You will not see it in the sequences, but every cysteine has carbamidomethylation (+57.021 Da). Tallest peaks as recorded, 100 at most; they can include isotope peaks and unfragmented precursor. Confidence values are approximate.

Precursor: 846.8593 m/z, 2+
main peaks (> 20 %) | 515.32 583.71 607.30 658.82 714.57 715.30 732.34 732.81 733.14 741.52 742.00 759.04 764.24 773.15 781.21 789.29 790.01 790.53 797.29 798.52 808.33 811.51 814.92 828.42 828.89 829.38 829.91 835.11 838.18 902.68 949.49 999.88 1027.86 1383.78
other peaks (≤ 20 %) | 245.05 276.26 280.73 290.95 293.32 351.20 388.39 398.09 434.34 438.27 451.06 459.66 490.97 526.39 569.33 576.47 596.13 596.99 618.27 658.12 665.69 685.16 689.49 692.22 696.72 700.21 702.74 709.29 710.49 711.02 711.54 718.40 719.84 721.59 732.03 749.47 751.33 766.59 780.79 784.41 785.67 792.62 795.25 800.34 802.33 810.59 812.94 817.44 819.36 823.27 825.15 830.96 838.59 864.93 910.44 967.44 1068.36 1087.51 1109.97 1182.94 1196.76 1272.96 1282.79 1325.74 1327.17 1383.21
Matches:
#1 NPVGDNEGSSEGSSNSR - 99%
Theoretical neutral mass: 1691.6983 Da; Share of listed intensity explained: 15%; Backbone bonds with an ion: 6 of 16; Observed mass: 1691.704 Da; Order not shown by the fragments: V3-E7, S10-E11, G12-R17
Interpreted peaks:
ion	m/z
y_6	607.30
y_8	823.27
y_9	910.44
y_10	967.44
y_15^2	741.52
y_16^2	790.01
b_4-17	351.20
b_7-17	709.29
b_11-18	1068.36
a_6	569.33
p-18^2	838.18

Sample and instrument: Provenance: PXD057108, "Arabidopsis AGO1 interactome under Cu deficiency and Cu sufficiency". The biological source of the sample is Arabidopsis thaliana. Enzymatic digestion was performed using trypsin. These are CID spectra acquired on Orbitrap Fusion. Fragment m/z values are accurate only to about 0.5.